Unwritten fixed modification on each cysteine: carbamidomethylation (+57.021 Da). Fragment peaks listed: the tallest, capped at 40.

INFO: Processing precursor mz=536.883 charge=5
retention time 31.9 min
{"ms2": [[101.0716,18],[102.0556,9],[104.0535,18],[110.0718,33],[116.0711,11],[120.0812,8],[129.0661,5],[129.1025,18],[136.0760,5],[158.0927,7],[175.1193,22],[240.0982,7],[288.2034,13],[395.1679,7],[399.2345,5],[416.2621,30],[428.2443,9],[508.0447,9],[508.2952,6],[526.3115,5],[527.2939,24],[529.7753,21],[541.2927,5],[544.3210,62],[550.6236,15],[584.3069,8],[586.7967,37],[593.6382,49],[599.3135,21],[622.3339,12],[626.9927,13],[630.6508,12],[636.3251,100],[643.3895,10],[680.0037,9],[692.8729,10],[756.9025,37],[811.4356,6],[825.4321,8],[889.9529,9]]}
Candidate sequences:
#1 KLRREMEDNVLQHEQMVQQLR [confident, 99%]
Modifications: none; Molecular formula: C111H190N38O35S2; Precursor neutral mass: 2679.379 Da
Fragment ions: 101.07 = Imm-Q, 102.06 = Imm-E, 104.05 = Imm-M, 110.07 = Imm-H, 158.09 = y1-NH3+, 175.12 = y1+, 288.20 = y2+, 395.17 = int. QHE, 399.23 = y3-NH3+, 416.26 = y3+, 526.31 = y4-H2O+, 527.29 = y4-NH3+, 529.78 = b8++, 544.32 = y4+, 550.62 = b13+++, 586.80 = b9++, 593.64 = b14+++, 636.33 = b10++, 643.39 = y5+, 680.00 = b16+++, 692.87 = b11++, 756.90 = b12++, 825.43 = b13++, 889.95 = b14++

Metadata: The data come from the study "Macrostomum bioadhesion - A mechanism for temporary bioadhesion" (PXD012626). Sampled organism(s): Macrostomum lignano. Recorded for this sample: strain: DV1; material: tail tissue; extract: deglycosylated. Protein digestion was performed with Lys-N. Fragment spectra were generated by HCD and measured on Q Exactive.